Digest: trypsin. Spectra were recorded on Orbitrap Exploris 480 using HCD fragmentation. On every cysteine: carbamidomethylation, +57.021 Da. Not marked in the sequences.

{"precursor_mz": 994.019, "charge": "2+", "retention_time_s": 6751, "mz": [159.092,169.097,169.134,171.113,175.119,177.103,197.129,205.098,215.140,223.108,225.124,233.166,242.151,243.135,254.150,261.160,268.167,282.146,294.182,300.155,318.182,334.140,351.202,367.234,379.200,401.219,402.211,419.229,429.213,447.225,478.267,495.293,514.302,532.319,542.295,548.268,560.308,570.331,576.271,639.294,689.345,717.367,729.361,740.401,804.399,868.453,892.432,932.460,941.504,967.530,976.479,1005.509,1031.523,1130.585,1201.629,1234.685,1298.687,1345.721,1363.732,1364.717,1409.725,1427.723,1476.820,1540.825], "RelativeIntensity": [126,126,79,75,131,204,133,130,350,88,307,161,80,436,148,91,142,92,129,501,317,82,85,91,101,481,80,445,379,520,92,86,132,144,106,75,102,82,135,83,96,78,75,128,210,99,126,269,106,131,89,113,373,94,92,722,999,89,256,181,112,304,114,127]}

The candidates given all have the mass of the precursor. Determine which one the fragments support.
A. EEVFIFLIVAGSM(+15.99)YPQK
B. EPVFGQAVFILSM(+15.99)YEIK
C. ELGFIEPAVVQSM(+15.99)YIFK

Answer: C, ELGFIEPAVVQSM(+15.99)YIFK. b and y ions matched to peaks: 0 for A, 1 for B and 16 for C.

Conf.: confident, 99%
Annotated peaks: internal PA at 169.097 | internal LG at 171.113 | internal GF-CO at 177.103 | internal GF at 205.098 | a2 at 215.140 | b2-H2O at 225.124 | internal FI-CO at 233.166 | b2 at 243.135 | internal FI at 261.160 | internal PAV at 268.167 | b3-H2O at 282.146 | y2 at 294.182 | b3 at 300.155 | internal LGF at 318.182 | internal PAVV at 367.234 | a4 at 419.229 | b4-H2O at 429.213 | b4 at 447.225 | internal PAVVQ at 495.293 | b5-H2O at 542.295 | b5 at 560.308 | y4 at 570.331 | b6 at 689.345 | y5 at 717.367 | y6-CH4SO at 740.401 | y6 at 804.399 | y7-CH4SO at 868.453 | y7 at 932.460 | y8-CH4SO at 967.530 | y8 at 1031.523 | y9 at 1130.585 | y10 at 1201.629 | y11-CH4SO at 1234.685 | y11 at 1298.687 | y12-CH4SO at 1363.732 | y12-H2O at 1409.725 | y12 at 1427.723 | y13-CH4SO at 1476.820 | y13 at 1540.825